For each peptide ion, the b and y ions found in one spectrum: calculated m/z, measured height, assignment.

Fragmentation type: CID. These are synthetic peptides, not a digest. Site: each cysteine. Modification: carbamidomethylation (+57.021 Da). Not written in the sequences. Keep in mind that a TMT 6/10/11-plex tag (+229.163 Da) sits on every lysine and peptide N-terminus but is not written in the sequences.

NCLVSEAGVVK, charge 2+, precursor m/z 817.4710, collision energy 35
344.21	15	b1
376.28	62	y1
475.34	48	y2
504.24	34	b2
574.41	11	y3
617.33	62	b3
631.43	47	y4
702.47	69	y5
716.40	81	b4
803.43	22	b5
831.51	16	y6
918.55	100	y7
932.47	57	b6
1003.51	42	b7
1017.61	49	y8
1060.53	32	b8
1130.70	23	y9
1159.60	55	b9
1258.67	52	b10
1290.73	20	y10

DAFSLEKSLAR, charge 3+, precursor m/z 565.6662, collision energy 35
175.12	10	y1
246.16	2	y2
345.20	17	b1
359.24	4	y3
402.27	45	y5^2+
416.23	12	b2
446.27	7	y4
466.79	4	y6^2+
523.33	6	y7^2+
625.36	31	b7^2+
640.38	7	y9^2+
650.33	14	b4
668.88	27	b8^2+
675.90	69	y10^2+
725.42	34	b9^2+
760.94	100	b10^2+
763.42	9	b5
803.53	3	y5
892.46	15	b6
932.57	2	y6
1132.69	1	y8

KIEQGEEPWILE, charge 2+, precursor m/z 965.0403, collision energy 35
572.34	8	b6^2+
587.43	3	b1
636.86	25	b7^2+
657.36	7	y5
685.39	26	b8^2+
700.51	2	b2
778.43	58	b9^2+
829.55	5	b3
834.97	100	b10^2+
891.51	57	b11^2+
1014.63	1	b5
1143.68	9	b6
1272.72	35	b7
1555.85	2	b9

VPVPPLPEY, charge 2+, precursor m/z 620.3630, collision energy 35
311.12	1	y2
329.24	4	b1
408.18	77	y3
521.26	1	y4
525.36	43	b3
715.37	40	y6
832.55	100	b6
911.49	5	y8
1058.64	2	b8

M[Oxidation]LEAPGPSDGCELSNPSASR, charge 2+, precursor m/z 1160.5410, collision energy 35
517.27	12	y5
619.33	12	b3
690.37	31	b4
815.86	6	y16^2+
831.43	12	y8
1120.51	12	y10
1143.56	62	b9
1177.53	100	y11
1476.64	6	y14
1533.66	12	y15
1630.71	56	y16
1701.75	19	y17